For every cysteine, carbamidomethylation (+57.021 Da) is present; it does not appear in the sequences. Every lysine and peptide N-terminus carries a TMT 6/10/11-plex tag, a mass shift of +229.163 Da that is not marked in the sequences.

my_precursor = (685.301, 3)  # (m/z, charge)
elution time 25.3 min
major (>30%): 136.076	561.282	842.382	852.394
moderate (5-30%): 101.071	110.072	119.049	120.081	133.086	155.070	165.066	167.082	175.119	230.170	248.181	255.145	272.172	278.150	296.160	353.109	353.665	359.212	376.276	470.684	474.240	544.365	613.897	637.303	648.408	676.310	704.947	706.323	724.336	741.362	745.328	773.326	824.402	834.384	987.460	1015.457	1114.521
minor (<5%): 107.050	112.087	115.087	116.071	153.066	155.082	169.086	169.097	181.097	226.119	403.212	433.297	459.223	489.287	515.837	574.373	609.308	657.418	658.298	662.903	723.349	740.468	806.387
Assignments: [(101.07, "immonium Q"), (112.09, "immonium R-NH3"), (136.08, "immonium Y"), (175.12, "y1"), (230.17, "intact tag"), (255.15, "y2-NH3"), (272.17, "y2"), (359.21, "b1"), (403.21, "y3"), (470.68, "y8 2+"), (474.24, "b2"), (561.28, "y5"), (609.31, "a3"), (637.30, "b3"), (658.30, "y6-H2O"), (676.31, "y6"), (706.32, "b4-H2O"), (724.34, "b4"), (745.33, "y7-H3PO4"), (824.40, "a5"), (834.38, "b5-H2O"), (842.38, "y8-H3PO4"), (852.39, "b5"), (987.46, "a6"), (1015.46, "b6"), (1114.52, "b7")]
Leading candidate: EDYSQYVPS(ph)DGTMPR [firm]
Theoretical neutral mass: 2052.8703 Da
Bonds covered: 12 of 14
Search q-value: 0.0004
Protein: Regulating synaptic membrane exocytosis protein 2 (Rims2, Q9EQZ7)
Position in protein: 294-308
Taxon: Mus musculus
Residues whose order the peaks leave open: P8-S9, G11-T12

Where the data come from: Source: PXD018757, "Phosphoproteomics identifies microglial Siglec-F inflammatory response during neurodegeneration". Species: Mus musculus. Conditions of this sample: method: TMT labelled, phosphopeptide enrichment, LC-MS/MS. Protein digestion was performed with trypsin. How were the ions fragmented? By HCD.